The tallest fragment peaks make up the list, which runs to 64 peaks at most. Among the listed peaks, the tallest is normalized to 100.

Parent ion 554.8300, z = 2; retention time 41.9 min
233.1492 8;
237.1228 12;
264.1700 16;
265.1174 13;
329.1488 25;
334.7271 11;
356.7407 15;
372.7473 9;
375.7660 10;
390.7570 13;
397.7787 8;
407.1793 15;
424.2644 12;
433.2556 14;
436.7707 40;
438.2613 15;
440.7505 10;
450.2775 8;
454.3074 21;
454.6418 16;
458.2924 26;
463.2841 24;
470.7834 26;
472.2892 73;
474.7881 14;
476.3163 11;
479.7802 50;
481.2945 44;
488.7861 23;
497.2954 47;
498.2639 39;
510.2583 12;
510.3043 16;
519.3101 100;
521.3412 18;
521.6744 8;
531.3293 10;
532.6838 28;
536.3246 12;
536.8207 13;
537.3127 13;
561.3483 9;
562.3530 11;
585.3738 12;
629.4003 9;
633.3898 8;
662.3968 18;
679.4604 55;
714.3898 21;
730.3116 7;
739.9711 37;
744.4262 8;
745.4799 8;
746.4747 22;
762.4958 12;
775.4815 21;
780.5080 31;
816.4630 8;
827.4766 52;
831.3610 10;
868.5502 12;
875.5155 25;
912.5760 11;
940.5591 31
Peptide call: APLLRKTYF
Reliability: 99%
Alternative assignments: none found
Error: +1.2 ppm; Share of listed intensity explained: 37%; Bonds covered: 7 of 8; Source protein: Molybdenum cofactor sulfurase (MOCOS, Q96EN8); Protein positions: 282-290; Residues the ladder does not order: R5-K6
Peak identities: 264.1700 (b3-H2O) | 329.1488 (y2) | 390.7570 (b7++) | 463.2841 (b8-H2O++) | 470.7834 (y7++) | 472.2892 (b8++) | 510.3043 (y8-H2O++) | 519.3101 (y8++) | 679.4604 (b6) | 714.3898 (y5) | 762.4958 (b7-H2O) | 780.5080 (b7) | 827.4766 (y6) | 940.5591 (y7)

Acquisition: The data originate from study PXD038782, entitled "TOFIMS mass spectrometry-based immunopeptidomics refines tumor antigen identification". The sample under study is from Homo sapiens. No protease was added before measurement. Fragmentation used: CID.